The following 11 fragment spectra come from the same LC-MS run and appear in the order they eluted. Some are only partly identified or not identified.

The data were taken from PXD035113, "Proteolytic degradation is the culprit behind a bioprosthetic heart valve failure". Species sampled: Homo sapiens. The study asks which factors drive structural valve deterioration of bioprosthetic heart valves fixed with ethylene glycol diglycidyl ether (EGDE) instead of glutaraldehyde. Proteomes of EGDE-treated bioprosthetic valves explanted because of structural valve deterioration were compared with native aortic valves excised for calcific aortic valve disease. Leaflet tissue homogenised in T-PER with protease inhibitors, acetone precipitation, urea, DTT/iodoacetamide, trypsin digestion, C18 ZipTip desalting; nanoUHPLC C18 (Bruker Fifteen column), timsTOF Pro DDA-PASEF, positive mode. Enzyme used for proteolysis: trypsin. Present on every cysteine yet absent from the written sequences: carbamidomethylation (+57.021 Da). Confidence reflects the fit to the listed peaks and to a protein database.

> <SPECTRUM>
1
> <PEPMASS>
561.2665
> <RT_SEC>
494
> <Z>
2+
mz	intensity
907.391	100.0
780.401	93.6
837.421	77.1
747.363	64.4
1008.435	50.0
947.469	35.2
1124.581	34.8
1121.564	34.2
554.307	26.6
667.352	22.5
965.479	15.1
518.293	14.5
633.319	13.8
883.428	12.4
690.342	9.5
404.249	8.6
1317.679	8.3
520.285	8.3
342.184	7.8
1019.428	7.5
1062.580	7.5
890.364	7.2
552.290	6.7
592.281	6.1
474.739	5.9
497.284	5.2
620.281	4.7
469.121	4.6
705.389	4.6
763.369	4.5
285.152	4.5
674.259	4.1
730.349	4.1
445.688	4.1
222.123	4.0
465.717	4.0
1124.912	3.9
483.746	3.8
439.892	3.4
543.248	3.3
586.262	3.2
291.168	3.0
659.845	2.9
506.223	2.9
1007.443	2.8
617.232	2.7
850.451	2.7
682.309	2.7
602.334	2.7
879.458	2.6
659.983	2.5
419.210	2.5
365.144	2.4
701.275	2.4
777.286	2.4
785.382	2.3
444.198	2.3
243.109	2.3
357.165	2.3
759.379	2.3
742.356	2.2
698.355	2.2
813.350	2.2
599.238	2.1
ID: ITCGGN(+0.98)NIGSK
Confidence in the match: 98%
Explained peaks:
- y(9), 907.391
- y(8), 747.363
- y(10), 1008.435
- y(5), 518.293
- y(6), 633.319
- y(7), 690.342
- y(4), 404.249
- y(9)-NH3, 890.364
- y(9)-NH3^2, 445.688
- y(3), 291.168
- b(8)-H2O, 813.350

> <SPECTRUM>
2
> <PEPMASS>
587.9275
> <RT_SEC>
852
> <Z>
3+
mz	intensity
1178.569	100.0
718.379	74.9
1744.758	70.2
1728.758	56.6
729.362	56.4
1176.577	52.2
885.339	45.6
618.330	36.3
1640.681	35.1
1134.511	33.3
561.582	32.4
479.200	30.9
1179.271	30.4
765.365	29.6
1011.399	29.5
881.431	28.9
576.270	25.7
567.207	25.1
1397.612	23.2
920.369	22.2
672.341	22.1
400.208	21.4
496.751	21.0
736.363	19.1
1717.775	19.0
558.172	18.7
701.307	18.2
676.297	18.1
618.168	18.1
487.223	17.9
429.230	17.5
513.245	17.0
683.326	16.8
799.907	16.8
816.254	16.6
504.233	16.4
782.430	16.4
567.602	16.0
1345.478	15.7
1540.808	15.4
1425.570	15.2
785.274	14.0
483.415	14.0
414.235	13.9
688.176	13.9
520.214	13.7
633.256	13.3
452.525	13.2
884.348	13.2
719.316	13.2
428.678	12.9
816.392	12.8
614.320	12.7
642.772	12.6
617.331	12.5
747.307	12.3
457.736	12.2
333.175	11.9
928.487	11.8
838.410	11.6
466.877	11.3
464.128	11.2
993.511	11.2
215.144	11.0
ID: YEVQLGGSMVSMSGCR picked at isotope +1
Confidence in the match: 50%
Competing matches: YEVQ(+0.98)LGGSMVSMSGCR (prob. 5%)
The 1 Da shift has two readings: isotope or deamidation.
Explained peaks (first sequence):
- b(7)-H2O, 729.362
- b(11)-NH3, 1134.511
- y(4), 479.200
- b(6)-H2O, 672.341
- y(13)-H2O^2, 676.297
- b(8)-H2O, 816.392

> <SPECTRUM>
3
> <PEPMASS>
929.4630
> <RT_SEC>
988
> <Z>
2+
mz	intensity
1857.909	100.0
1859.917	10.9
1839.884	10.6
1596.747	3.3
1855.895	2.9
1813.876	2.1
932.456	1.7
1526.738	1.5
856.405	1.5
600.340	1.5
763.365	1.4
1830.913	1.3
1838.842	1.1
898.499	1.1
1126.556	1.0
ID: VYACEVTHQGLSSPVT(-18.01)K
Confidence in the match: 15%
Competing matches: VYACEVTHQGLSS(-18.01)PVTK (prob. 10%); VYACEVTHQGLS(-18.01)SPVTK (prob. 10%)
These differ only in where the modification sits.
Explained peaks (first sequence):
- parent, 1857.909
- b(16)^2, 856.405
- y(6), 600.340
- y(9), 898.499

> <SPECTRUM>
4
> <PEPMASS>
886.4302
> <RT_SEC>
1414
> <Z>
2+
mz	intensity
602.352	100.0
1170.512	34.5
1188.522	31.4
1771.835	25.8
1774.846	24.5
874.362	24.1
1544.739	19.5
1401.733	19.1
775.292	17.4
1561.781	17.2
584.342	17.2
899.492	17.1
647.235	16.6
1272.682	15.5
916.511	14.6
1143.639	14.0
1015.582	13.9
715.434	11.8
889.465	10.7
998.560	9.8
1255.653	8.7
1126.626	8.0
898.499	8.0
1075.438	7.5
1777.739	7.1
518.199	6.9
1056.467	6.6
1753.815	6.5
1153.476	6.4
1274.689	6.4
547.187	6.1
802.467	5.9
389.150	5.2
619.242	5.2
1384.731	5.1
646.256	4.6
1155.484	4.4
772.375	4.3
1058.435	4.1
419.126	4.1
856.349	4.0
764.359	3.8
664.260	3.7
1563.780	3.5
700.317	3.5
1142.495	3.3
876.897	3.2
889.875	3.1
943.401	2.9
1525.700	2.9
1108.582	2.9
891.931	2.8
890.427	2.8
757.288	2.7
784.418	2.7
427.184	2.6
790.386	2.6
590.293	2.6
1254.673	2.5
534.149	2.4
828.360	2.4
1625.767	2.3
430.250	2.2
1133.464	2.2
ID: DICE(-18.01)EQVNSLPGSITK
Confidence in the match: 75%
Competing matches: DICEE(-18.01)QVNSLPGSITK (prob. 10%)
These differ only in where the modification sits.
Explained peaks (first sequence):
- y(6), 602.352
- b(10), 1170.512
- y(6)-H2O, 584.342
- y(9)-NH3, 899.492
- y(12), 1272.682
- y(9), 916.511
- y(11), 1143.639
- y(10), 1015.582
- y(7), 715.434
- y(10)-NH3, 998.560
- y(12)-NH3, 1255.653
- y(9)-H2O, 898.499
- b(10)-NH3, 1153.476
- y(8), 802.467
- b(3), 389.150
- y(14)^2, 772.375
- b(7), 856.349
- b(6), 757.288
- y(12)-H2O, 1254.673
- a(7), 828.360
- b(15), 1625.767

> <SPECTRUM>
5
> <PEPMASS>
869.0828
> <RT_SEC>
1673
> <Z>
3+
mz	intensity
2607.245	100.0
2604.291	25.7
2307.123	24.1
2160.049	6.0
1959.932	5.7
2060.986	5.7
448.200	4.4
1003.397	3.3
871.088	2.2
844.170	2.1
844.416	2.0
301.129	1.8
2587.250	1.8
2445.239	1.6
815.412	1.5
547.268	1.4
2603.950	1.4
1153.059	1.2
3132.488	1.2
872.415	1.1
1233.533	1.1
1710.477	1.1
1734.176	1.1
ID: YHFVT(-18.01)PLTSM(+15.99)VVTKPEDNEDER
Confidence in the match: 10%
Competing matches: YHFVTPLT(-18.01)SM(+15.99)VVTKPEDNEDER (prob. 10%); YHFVTPLTSM(+15.99)VVT(-18.01)KPEDNEDER (prob. 10%); YHFVTPLTS(-18.01)M(+15.99)VVTKPEDNEDER (prob. 5%)
These differ only in where the modification sits.
Explained peaks (first sequence):
- b(3), 448.200
- y(8), 1003.397
- b(2), 301.129
- b(4), 547.268
- y(20)^2, 1153.059

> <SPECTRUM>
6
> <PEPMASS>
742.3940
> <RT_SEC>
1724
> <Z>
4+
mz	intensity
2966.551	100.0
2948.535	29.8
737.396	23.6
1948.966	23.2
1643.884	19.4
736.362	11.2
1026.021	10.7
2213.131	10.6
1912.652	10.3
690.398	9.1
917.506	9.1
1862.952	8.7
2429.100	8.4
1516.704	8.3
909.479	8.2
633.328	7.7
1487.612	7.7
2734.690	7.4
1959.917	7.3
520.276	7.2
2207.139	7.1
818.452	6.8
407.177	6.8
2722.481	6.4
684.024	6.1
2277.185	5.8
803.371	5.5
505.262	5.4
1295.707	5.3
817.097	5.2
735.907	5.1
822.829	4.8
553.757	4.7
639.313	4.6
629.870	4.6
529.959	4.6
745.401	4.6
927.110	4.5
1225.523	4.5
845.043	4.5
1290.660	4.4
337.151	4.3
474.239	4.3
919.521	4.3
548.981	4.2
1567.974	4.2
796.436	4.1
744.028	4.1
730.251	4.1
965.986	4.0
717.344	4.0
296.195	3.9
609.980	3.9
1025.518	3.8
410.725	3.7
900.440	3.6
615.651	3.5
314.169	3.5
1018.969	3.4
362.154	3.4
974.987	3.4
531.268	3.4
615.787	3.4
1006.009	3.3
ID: DKYILQGVTSW(+31.99)GLGCARPNKPGVYVR
Confidence in the match: 40%
Explained peaks:
- parent, 2966.551
- y(13)^2, 737.396
- y(17), 1948.966
- y(15), 1643.884
- y(6), 690.398
- b(8), 917.506
- b(4), 520.276
- b(7), 818.452
- y(18)^3, 684.024
- b(20), 2277.185
- y(17)-H2O^2, 965.986
- y(18)^2, 1025.518
- y(17)^2, 974.987

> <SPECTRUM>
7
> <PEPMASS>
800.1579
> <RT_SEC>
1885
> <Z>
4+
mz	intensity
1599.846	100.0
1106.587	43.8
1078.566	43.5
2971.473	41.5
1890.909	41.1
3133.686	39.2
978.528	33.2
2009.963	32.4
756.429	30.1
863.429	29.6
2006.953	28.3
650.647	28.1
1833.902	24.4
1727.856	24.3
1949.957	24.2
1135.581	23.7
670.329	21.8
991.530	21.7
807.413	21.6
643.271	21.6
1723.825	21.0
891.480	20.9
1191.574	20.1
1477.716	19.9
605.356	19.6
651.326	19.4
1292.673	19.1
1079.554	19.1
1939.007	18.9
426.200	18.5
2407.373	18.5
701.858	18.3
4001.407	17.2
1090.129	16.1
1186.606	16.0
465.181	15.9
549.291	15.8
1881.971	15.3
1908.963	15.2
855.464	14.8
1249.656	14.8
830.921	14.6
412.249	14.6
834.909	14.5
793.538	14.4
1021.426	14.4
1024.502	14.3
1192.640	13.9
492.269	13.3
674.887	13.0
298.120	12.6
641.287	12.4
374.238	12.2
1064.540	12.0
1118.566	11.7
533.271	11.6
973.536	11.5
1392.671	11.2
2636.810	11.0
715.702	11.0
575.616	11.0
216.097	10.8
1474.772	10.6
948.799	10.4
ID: unidentified

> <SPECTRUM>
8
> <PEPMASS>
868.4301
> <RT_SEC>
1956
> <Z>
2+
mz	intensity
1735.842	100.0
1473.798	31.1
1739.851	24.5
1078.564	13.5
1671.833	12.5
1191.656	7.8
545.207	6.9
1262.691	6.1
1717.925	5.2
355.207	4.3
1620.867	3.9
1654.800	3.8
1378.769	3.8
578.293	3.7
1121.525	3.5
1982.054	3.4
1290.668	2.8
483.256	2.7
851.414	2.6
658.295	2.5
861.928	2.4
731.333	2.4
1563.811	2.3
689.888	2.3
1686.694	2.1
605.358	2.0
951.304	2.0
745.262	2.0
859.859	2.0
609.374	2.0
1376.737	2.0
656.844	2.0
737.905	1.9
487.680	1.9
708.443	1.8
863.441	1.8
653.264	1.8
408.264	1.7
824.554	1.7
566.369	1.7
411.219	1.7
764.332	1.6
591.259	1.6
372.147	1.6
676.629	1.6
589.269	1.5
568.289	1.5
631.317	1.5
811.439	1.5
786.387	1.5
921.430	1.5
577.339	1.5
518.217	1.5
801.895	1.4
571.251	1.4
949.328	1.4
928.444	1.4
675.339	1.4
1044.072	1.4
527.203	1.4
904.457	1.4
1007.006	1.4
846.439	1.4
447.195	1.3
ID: DM(+15.99)PNALSALSDLHAHK
Confidence in the match: 85%
Explained peaks:
- y(14), 1473.798
- y(10), 1078.564
- y(11), 1191.656
- b(5), 545.207
- y(12), 1262.691
- y(3), 355.207
- internal PNALS, 483.256
- b(6), 658.295
- y(5), 605.358
- y(13), 1376.737
- b(15)-H2O^2, 786.387
- y(15)-H2O^2, 801.895
- b(5)-H2O, 527.203

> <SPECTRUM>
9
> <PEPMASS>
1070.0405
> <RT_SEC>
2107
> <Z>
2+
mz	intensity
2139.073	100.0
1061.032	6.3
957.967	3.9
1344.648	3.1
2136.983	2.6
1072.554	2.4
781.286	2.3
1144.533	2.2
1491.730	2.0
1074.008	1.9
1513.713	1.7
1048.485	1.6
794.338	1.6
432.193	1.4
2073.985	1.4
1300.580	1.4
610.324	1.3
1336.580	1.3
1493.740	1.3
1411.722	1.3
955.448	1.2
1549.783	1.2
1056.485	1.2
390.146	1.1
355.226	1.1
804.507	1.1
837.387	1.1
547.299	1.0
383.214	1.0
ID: ILLQGTPVAQMT(-18.01)EDAVDAER
Confidence in the match: 10%
Competing matches: ILLQGTPVAQMTEDAVD(-18.01)AER (prob. 5%); ILLQGTPVAQMTED(-18.01)AVDAER (prob. 5%); ILLQGTPVAQMTE(-18.01)DAVDAER (prob. 5%)
These differ only in where the modification sits.
Explained peaks (first sequence):
- parent, 2139.073
- parent-H2O^2, 1061.032
- y(14), 1513.713
- b(8)-H2O, 804.507

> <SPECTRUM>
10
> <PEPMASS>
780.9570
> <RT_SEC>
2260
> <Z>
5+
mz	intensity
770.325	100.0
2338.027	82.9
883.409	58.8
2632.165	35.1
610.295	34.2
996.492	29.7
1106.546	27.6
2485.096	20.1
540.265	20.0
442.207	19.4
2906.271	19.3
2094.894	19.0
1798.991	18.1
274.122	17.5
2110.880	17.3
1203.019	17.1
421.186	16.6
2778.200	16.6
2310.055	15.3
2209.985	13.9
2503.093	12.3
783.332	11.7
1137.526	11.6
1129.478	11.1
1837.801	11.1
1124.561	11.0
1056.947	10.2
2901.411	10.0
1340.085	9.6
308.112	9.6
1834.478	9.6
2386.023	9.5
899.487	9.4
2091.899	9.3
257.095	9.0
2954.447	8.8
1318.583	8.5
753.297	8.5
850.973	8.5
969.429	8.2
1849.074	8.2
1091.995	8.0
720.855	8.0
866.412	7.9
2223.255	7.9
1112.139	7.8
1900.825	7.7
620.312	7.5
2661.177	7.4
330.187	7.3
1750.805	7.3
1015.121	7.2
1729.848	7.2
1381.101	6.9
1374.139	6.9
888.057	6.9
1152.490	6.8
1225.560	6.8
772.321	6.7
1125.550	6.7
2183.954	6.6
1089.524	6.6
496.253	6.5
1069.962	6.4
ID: LCFFPFVEN(+0.98)GHSESSGQTHLEGDTVQIICNTGYR
Confidence in the match: 85%
Explained peaks:
- y(6), 770.325
- y(7), 883.409
- y(5), 610.295
- y(8), 996.492
- y(9)-H2O, 1106.546
- y(7)^2, 442.207
- b(2), 274.122
- b(21)^2, 1203.019
- b(3), 421.186
- b(13)^2, 783.332
- b(9)-H2O, 1137.526
- y(9), 1124.561
- y(6)-NH3, 753.297
- y(4), 496.253

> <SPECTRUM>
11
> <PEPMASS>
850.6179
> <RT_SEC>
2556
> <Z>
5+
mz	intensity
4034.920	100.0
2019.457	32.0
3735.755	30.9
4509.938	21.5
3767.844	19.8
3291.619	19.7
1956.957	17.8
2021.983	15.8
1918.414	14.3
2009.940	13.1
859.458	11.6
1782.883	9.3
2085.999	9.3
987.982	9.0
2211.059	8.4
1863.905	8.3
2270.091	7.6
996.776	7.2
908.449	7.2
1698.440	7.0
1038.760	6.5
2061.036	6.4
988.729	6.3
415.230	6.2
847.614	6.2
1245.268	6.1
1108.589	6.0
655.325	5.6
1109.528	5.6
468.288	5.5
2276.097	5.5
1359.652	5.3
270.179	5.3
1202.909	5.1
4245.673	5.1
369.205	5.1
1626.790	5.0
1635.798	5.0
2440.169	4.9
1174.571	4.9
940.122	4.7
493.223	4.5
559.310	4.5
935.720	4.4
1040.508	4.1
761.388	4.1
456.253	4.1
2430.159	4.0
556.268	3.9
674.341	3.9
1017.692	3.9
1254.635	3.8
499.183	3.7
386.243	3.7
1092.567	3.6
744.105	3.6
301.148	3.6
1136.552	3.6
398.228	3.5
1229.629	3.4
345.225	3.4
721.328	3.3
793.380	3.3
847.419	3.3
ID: VLSNVESGFSLKPCALSEIGCHMN(+0.98)IFQHLAFSDVDVAR
Confidence in the match: 70%
Competing matches: VLSNVESGFSLKPCALSEIGCHMNIFQ(+0.98)HLAFSDVDVAR (prob. 15%)
These differ only in where the modification sits.
Explained peaks (first sequence):
- y(34)^2, 1918.414
- y(36)-H2O^2, 2009.940
- y(16), 1863.905
- y(8), 908.449
- y(19)^2, 1109.528
- b(29)-H2O^2, 1626.790
- b(29)^2, 1635.798
- y(7), 761.388
- y(6), 674.341
- y(10), 1092.567
- y(11), 1229.629
- y(3), 345.225